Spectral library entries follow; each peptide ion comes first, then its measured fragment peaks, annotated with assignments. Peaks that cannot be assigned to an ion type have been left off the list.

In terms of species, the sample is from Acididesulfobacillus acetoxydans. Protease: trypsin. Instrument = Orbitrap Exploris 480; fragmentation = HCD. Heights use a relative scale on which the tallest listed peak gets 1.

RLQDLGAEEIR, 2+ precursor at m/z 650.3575
102.056; 0.201 <immonium E>,
175.120; 0.592 <y_1>,
288.205; 0.984 <y_2>,
417.249; 0.150 <y_3>,
513.281; 0.744 <b_4>,
641.360; 0.185 <precursor-H2O(2+)>,
641.848; 1.000 <precursor-NH3(2+)>,
754.420; 0.244 <b_7>,
787.434; 0.646 <y_7>,
883.471; 0.263 <b_8>,
995.483; 0.135 <b_9-NH3>,
1012.509; 0.838 <b_9>,
1125.604; 0.120 <b_10>,
1126.610; 0.160 <b_10 iso1>,
1143.603; 0.127 <y_10>,
1144.611; 0.144 <y_10 iso1>
Probability: 99%

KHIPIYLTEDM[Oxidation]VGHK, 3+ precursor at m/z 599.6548
110.072; 0.451 <immonium H>,
129.103; 1.000 <y_1-H2O>,
136.076; 0.936 <immonium Y>,
147.114; 0.227 <y_1>,
266.162; 0.281 <b_2>,
324.231; 0.299 <int. IPI>,
341.194; 0.242 <y_3>,
361.237; 0.238 <b_3-H2O>,
374.210; 0.280 <int. PIY>,
379.248; 0.601 <b_3>,
589.386; 0.292 <b_5>,
638.329; 0.222 <y_6-CH4SO>,
702.328; 0.398 <y_6>,
709.850; 0.359 <y_12(2+)>,
752.447; 0.569 <b_6>,
767.370; 0.293 <y_7-CH4SO>,
831.370; 0.478 <y_7>,
868.420; 0.553 <y_8-CH4SO>,
932.416; 0.890 <y_8>,
981.505; 0.194 <y_9-CH4SO>,
1045.503; 0.329 <y_9>
Probability: 99%